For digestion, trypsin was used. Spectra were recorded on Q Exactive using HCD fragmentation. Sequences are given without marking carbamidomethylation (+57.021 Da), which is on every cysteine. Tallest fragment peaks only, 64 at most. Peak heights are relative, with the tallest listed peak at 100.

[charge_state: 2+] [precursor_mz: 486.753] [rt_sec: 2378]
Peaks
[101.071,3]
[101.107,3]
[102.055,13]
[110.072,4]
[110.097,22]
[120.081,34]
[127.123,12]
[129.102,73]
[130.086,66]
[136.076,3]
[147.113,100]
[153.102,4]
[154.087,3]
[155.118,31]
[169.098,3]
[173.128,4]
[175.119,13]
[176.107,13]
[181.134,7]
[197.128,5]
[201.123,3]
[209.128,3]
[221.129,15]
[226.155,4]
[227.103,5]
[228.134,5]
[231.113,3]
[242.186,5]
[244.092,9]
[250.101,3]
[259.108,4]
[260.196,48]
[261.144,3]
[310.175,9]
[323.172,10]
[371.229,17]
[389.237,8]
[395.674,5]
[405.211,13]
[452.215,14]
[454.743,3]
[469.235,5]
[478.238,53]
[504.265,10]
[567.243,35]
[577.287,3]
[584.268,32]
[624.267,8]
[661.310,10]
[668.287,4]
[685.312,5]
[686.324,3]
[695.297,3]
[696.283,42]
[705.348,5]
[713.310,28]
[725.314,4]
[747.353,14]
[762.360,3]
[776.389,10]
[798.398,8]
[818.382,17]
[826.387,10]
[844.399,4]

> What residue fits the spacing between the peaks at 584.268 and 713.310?
gap=129.042; residue=glutamate (E); residue mass=129.043

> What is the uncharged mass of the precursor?
971.491 Da, the result of (m/z minus 1.00728) times 2.

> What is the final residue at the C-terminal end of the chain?
K = lysine.

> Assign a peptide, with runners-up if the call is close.
(+26)-KANEDELK
Estimated confidence: strong

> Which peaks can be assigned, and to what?
101.107 (imm(K)) | 102.055 (imm(E)) | 127.123 (a1) | 129.102 (y1-H2O) | 130.086 (y1-NH3) | 147.113 (y1) | 155.118 (b1) | 209.128 (b2-NH3) | 226.155 (b2) | 242.186 (y2-H2O) | 244.092 (internal NE) | 260.196 (y2) | 323.172 (b3-NH3) | 371.229 (y3-H2O) | 389.237 (y3) | 452.215 (b4-NH3) | 469.235 (b4) | 478.238 (precursor-NH3++) | 504.265 (y4) | 567.243 (b5-NH3) | 584.268 (b5) | 685.312 (a6) | 695.297 (b6-H2O) | 696.283 (b6-NH3) | 713.310 (b6) | 747.353 (y6) | 798.398 (a7) | 818.382 (y7) | 826.387 (b7)